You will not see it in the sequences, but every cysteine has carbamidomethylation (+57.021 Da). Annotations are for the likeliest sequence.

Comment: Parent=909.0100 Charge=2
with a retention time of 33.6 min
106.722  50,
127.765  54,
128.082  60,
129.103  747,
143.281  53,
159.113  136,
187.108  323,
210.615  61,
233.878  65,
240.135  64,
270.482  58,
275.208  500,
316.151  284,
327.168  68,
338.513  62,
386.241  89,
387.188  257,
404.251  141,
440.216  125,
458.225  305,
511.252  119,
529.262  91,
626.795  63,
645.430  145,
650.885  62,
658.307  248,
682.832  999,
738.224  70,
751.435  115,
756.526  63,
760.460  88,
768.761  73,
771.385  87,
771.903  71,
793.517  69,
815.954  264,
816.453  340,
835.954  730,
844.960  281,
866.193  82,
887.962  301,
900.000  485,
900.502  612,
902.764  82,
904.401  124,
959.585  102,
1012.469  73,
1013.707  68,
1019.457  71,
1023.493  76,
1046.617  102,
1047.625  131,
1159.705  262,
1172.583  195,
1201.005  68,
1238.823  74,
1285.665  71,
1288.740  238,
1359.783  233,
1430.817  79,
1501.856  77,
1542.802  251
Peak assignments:
mz,ion
275.208,y2 +KK
404.251,y3 +E
645.430,y5 +LK
760.460,y6 +D
959.585,y8 +AK
1046.617,y9 +S
1159.705,y10 +L
1288.740,y11 +E
1359.783,y12 +A
1430.817,y13 +A
1501.856,y14 +A
751.435,y14 2+
815.954,y15 2+ +E
187.108,b2 +SV
316.151,b3 +E
387.188,b4 +A
458.225,b5 +A
529.262,b6 +A
658.307,b7 +E
771.385,b8 +L
1172.583,b12
1285.665,b13 +L
1542.802,b15 +KE
771.903,b15 2+
835.954,b16 2+ +K
129.103,y1-H2O
386.241,y3-H2O
440.216,b5-H2O
511.252,b6-H2O
159.113,a2
900.000,parent-H2O 2+
816.453,y15 2+ 13C
900.502,parent-H2O 2+ 13C
1047.625,y9 13C
Putative peptide: SVEAAAELSAKDLKEKK [90%]
Chemical formula: C78H137N21O28
Monoisotopic mass: 1815.9942 Da
Intensity explained: 71%
Neutral mass: 1816.005 Da

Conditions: The sample material stems from Homo sapiens. The digesting enzyme was trypsin. Fragmentation used: HCD.